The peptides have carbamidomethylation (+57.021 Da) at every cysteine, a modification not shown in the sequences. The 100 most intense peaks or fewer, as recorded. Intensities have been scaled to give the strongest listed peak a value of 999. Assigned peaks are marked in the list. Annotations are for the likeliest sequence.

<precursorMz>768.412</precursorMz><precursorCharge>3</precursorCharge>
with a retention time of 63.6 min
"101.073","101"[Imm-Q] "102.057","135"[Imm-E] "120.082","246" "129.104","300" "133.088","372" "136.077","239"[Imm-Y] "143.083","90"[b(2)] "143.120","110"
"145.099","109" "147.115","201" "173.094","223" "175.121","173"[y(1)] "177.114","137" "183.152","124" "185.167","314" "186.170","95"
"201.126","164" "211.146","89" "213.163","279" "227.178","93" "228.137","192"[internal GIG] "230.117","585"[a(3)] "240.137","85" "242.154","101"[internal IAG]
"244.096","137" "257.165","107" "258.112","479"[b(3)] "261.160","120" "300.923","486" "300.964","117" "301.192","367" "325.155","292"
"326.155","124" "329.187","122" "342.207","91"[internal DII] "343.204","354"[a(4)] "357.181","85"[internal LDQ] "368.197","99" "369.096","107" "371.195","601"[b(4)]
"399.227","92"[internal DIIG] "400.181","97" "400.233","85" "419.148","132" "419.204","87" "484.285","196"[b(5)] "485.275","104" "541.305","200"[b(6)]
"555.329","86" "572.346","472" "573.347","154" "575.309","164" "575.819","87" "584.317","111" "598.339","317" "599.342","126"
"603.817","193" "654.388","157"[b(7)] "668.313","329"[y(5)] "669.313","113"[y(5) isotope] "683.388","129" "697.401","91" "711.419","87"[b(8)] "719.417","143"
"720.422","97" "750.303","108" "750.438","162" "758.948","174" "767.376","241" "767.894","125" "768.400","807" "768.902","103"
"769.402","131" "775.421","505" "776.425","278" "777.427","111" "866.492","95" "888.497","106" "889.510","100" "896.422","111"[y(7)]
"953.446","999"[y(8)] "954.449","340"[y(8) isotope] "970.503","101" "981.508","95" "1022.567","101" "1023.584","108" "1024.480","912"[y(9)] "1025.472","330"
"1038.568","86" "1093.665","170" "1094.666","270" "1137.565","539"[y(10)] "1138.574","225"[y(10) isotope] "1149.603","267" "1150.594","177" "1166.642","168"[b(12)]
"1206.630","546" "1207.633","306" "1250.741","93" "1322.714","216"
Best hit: AADIIGIGLDQVIAGEVNSEYR (very strong, 99%)
Modified residues: none
Elemental formula: C100H163N27O35
Intensity explained: 36%
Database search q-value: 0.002
Precursor neutral mass: 2302.214 Da
Order not fixed by the main ion series: L9-V12, E16-V17, N18-Y21

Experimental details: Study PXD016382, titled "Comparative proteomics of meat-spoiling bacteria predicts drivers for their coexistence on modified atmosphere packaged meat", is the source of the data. Sample details: material: bacterial cells; medium: meat simulation medium; time: exponential growth phase. Proteolysis was carried out with trypsin. The instrument in this experiment was Q Exactive HF-X; ions were fragmented by HCD.